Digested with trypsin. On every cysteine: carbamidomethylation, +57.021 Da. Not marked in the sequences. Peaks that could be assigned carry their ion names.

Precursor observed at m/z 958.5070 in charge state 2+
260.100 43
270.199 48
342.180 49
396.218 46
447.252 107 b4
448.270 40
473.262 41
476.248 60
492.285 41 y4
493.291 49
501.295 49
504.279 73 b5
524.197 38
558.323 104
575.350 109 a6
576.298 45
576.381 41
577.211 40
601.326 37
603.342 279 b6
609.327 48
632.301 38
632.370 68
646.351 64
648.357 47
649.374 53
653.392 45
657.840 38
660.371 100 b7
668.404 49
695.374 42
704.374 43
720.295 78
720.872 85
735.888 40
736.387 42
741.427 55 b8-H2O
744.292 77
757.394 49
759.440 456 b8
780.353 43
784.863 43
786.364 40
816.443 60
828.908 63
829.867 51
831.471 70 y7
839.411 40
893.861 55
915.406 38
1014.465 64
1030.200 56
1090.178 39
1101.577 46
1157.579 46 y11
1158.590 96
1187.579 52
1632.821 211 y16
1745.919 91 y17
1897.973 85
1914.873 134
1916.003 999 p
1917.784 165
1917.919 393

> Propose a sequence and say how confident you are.
GILYGVGVGPGDPELMTLK
Match probability: 0.99

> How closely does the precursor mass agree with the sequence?
We calculate m/z 958.5135, so the error is -6.8 ppm.